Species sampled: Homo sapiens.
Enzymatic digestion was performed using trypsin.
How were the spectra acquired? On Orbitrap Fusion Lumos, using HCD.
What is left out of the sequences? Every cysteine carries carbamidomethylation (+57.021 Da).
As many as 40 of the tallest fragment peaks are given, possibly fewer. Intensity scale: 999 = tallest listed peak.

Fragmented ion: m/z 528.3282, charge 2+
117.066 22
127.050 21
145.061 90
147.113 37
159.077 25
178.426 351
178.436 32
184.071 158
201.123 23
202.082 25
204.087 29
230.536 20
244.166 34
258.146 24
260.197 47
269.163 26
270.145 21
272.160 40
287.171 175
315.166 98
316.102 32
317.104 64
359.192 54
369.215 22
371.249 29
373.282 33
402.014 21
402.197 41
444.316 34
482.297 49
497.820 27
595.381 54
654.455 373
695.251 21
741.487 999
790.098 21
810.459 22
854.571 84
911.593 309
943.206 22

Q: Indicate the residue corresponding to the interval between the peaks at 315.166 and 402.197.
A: A difference of 87.031 is observed; it matches serine (S), residue mass 87.032.

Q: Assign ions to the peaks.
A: 117.066 [a(1)], 145.061 [b(1)], 147.113 [y(1)], 184.071 [b(2)-H2O], 201.123 [int. IS], 202.082 [b(2)], 258.146 [int. GIS], 260.197 [y(2)], 287.171 [a(3)], 315.166 [b(3)], 369.215 [int. SPLA], 371.249 [y(7) 2+], 373.282 [y(3)], 402.197 [b(4)], 444.316 [y(4)], 654.455 [y(6)], 741.487 [y(7)], 854.571 [y(8)], 911.593 [y(9)]

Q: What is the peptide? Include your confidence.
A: [+43.0058]-TGISPLALIK
Certainty: 90%

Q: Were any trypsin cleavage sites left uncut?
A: Zero missed sites.

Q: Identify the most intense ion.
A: The ion y(7) accounts for m/z 741.487: the last 7 residues (SPLALIK), charge 1+.

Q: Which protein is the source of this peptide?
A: Apolipoprotein B-100 (APOB, P04114), residues 220 to 229.